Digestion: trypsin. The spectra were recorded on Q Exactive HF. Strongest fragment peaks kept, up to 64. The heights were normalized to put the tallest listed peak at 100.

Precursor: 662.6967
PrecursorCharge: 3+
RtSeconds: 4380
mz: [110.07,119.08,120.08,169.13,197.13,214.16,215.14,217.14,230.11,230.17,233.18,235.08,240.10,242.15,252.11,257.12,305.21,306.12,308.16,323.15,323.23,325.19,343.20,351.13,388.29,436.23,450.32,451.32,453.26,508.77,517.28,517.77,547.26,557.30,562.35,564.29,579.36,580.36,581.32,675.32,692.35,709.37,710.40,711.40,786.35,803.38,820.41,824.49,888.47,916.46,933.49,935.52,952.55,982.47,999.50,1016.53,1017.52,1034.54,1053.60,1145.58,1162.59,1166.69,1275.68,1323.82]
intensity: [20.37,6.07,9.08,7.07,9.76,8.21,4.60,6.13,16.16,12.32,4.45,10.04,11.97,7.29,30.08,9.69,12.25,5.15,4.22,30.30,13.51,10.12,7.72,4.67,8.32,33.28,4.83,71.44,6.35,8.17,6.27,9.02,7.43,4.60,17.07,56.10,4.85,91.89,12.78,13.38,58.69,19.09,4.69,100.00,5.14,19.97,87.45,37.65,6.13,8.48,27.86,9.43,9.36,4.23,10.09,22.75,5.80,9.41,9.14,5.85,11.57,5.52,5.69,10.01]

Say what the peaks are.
[(451.32, "y1"), (580.36, "y2"), (711.40, "y3"), (824.49, "y4"), (952.55, "y5"), (1053.60, "y6"), (1166.69, "y7"), (252.11, "b2"), (323.15, "b3"), (436.23, "b4"), (564.29, "b5"), (692.35, "b6"), (820.41, "b7"), (933.49, "b8"), (1034.54, "b9"), (517.77, "b9 2+"), (1162.59, "b10"), (1275.68, "b11"), (562.35, "y2-H2O"), (935.52, "y5-NH3"), (235.08, "b2-NH3"), (306.12, "b3-NH3"), (547.26, "b5-NH3"), (675.32, "b6-NH3"), (803.38, "b7-NH3"), (916.46, "b8-NH3"), (1016.53, "b9-H2O"), (1017.52, "b9-NH3"), (508.77, "b9-H2O 2+"), (1145.58, "b10-NH3"), (197.13, "int. LT-H2O"), (214.16, "int. LQ-CO"), (215.14, "int. LT"), (230.11, "int. TQ"), (242.15, "int. LQ"), (257.12, "int. QQ"), (325.19, "int. QLT-H2O"), (343.20, "int. QLT"), (110.07, "H immonium"), (305.21, "whole tag")]

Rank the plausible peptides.
NHALQQQLTQLMEK[+304.2071] (99%)

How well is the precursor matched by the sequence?
m/z (calc) = 662.6969; error = -0.3 ppm.

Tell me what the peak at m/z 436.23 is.
What appears at m/z 436.23 is b4, namely the first 4 residues (NHAL), charge 1+.

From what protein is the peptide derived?
Early endosome antigen 1 (Eea1, A0A8I6AIN6), residues 717 to 730.